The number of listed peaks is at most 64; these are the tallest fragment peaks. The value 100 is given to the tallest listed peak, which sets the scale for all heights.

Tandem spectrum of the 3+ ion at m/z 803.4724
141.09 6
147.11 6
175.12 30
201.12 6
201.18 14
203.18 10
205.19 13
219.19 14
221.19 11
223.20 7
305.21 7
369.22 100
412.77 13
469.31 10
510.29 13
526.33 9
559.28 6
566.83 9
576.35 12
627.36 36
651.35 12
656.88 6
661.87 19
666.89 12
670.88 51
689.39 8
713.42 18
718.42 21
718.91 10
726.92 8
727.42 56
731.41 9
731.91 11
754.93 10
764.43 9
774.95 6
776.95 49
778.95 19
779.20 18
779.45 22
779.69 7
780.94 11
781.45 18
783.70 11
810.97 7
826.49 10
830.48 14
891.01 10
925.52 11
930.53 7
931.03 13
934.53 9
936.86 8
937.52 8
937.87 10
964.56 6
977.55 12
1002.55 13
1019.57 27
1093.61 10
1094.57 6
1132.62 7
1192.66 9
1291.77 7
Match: [iTRAQ8plex]-LDK[iTRAQ8plex]ADINEIVLVGGSTR
ID confidence: fairly confident
PTMs: an iTRAQ 8-plex tag on the N-terminus and an iTRAQ 8-plex tag on K3 | Monoisotopic mass: 2407.3896 Da | Share of listed intensity explained: 7% | Bonds covered: 4 of 16 | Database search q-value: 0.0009 | Source protein: Chaperone protein dnaK (dnaK, A0T0H7) | Taxon: Phaeodactylum tricornutum
Labelled peaks: 175.12 = y1 +R | 689.39 = y7 | 576.35 = b5++ | 810.97 = b9++ | 559.28 = y6-NH3

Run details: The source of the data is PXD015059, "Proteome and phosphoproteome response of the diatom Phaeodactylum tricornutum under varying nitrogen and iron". Organism(s): Phaeodactylum tricornutum. Recorded for this sample: material: cells. Enzymatic digestion was performed using trypsin. Instrument | LTQ Orbitrap Velos.